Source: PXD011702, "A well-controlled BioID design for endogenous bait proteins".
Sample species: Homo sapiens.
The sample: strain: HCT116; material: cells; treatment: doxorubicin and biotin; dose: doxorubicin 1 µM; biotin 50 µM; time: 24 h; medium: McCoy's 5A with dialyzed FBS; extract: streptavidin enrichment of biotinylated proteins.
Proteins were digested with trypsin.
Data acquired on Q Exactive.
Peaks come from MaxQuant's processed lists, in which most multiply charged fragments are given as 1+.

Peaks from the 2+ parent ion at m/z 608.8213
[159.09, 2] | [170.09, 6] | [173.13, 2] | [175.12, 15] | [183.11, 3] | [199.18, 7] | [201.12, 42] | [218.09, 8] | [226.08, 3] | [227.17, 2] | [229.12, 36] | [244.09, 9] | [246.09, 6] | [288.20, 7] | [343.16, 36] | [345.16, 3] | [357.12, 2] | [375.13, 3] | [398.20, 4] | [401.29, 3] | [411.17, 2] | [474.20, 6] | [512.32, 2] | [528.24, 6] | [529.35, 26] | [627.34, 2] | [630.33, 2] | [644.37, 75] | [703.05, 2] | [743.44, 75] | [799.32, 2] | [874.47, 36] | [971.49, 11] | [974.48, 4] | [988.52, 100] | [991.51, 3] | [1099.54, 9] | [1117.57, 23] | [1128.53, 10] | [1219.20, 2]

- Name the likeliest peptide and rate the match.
  VENMVDQLLR
Estimated confidence: 0.99

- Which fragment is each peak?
  175.12 y1 +R
288.20 y2 +L
401.29 y3 +L
529.35 y4 +Q
644.37 y5 +D
743.44 y6 +V
874.47 y7 +M
988.52 y8 +N
1117.57 y9 +E
229.12 b2 +VE
343.16 b3 +N
474.20 b4 +M
512.32 y4-NH3
627.34 y5-NH3
971.49 y8-NH3
799.32 b7-NH3
201.12 a2
199.18 int LL-CO
218.09 int NM-CO
226.08 int EN-H2O
227.17 int LL
244.09 int EN
246.09 int NM
345.16 int NMV
357.12 int ENM-H2O
375.13 int ENM

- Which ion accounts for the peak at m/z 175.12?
  m/z 175.12 is labelled y1, which refers to the last residue (R), charge 1+.